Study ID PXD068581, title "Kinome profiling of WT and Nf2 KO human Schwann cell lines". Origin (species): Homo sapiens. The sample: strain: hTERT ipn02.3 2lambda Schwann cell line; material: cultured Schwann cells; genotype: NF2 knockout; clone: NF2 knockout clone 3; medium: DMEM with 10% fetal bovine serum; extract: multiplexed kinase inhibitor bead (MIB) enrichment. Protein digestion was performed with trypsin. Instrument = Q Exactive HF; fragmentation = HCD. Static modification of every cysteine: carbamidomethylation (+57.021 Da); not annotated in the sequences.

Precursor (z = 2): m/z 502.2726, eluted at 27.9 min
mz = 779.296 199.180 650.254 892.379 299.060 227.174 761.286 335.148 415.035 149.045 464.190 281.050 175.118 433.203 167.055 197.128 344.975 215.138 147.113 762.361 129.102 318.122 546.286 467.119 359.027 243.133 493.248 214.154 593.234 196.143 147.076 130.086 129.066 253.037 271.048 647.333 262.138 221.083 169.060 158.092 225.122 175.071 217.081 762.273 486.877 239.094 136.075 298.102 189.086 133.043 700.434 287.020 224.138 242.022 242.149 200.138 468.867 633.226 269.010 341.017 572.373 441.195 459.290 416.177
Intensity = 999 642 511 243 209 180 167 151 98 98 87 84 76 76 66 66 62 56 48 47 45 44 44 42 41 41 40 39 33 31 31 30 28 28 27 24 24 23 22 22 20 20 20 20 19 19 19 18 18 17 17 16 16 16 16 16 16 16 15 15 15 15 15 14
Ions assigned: 147.113 = y1, 459.290 = y4, 572.373 = y5, 700.434 = y6, 175.071 = b2, 129.102 = y1-H2O, 130.086 = y1-NH3, 147.076 = a2
Ranked matches: {"SSEQIQAIK": "75%", "another sequence or form": "25%"}
Measured neutral mass: 1002.531 Da